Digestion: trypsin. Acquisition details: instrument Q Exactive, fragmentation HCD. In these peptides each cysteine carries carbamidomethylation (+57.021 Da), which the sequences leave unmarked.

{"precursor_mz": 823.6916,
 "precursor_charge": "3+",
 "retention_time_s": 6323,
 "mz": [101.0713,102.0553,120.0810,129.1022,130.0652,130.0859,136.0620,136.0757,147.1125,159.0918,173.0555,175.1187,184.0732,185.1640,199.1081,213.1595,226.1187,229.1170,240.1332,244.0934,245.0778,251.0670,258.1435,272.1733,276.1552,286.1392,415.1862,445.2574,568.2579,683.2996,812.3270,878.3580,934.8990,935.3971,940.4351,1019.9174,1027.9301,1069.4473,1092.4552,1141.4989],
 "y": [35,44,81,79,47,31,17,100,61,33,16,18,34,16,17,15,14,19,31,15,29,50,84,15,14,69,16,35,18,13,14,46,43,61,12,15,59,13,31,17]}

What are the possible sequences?
DGLEWLDENQEAEKEDYEEK
Posterior probability: 0.99

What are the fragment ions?
imm. Q at 101.0713 | imm. E at 102.0553 | y1-18 at 129.1022 | y1-17 at 130.0859 | imm. Y at 136.0757 | y1 at 147.1125 | imm. W at 159.0918 | b2 at 173.0555 | internal LD at 229.1170 | internal EN at 244.0934 | internal DE at 245.0778 | a3 at 258.1435 | y2 at 276.1552 | b3 at 286.1392 | b4 at 415.1862 | y4 at 568.2579 | y6 at 812.3270 | y14^2+ at 878.3580 | y15^2+ at 934.8990 | y15^2+ M+1 at 935.3971 | y7 at 940.4351 | y16^2+ at 1027.9301 | y8 at 1069.4473 | y17^2+ at 1092.4552

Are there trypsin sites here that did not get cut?
The missed-cleavage count is 1, with no cut after K14.

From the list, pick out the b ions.
b2, b3 and b4.

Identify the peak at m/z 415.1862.
At m/z 415.1862: b4, corresponding to the first 4 residues (DGLE), charge 1+.